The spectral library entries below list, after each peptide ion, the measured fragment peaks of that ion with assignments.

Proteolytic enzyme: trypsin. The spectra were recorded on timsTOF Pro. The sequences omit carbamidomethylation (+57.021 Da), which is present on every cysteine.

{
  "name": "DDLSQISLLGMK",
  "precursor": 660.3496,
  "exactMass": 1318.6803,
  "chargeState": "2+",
  "m_z": [231.07, 245.08, 322.14, 329.18, 331.19, 335.18, 344.15, 395.23, 407.23, 414.16, 431.18, 432.26, 448.25, 450.26, 457.23, 457.24, 471.26, 481.19, 508.19, 511.29, 513.23, 561.24, 561.34, 596.96, 633.83, 648.37, 649.39, 674.26, 681.39, 688.31, 688.66, 732.32, 742.35, 760.38, 761.46, 764.35, 764.46, 872.49, 889.51, 976.55],
  "rel_int": [9, 12, 8, 9, 8, 25, 10, 14, 10, 9, 13, 8, 9, 8, 9, 9, 23, 8, 10, 16, 9, 11, 25, 8, 9, 47, 25, 9, 13, 11, 13, 8, 8, 8, 81, 12, 8, 12, 37, 100],
  "ann": ["b2", "", "", "int. LSQ", "", "y3", "b3", "", "", "", "b4", "", "y4", "", "", "", "", "", "", "", "", "", "y5", "", "", "y6", "", "", "", "", "", "", "", "", "y7", "", "", "y8-NH3", "y8", "y9"]
}
Match confidence: 99%